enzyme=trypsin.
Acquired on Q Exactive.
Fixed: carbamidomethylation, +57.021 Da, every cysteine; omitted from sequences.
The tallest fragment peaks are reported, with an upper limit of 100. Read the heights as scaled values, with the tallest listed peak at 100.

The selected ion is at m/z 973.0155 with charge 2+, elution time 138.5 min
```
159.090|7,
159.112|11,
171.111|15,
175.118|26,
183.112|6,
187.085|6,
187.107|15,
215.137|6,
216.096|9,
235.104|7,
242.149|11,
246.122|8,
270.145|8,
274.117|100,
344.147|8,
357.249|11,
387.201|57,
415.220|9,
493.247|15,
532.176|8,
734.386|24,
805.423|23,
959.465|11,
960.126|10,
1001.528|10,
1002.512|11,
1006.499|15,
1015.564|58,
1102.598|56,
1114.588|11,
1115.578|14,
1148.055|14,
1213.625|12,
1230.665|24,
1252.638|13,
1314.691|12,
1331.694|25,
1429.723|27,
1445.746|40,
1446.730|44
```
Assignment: SWLINTQSPIAAGLGFNR, probability 99%
Molecular formula: C88H137N25O25
Matched intensity: 65%
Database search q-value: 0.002
Observed mass: 1944.016 Da
Annotated peaks: 274.117 is b2 | 1015.564 is y10 | 387.201 is b3 | 1102.598 is y11 | 1445.746 is y14 | 175.118 is y1 | 1331.694 is y13 | 1230.665 is y12 | 734.386 is y7 | 805.423 is y8 | 171.111 is int(GL) | 493.247 is y4 | 1314.691 is y13-NH3 | 1213.625 is y12-NH3 | 242.149 is int(AGL) | 216.096 is int(NT) | 246.122 is a2 | 159.090 is immonium W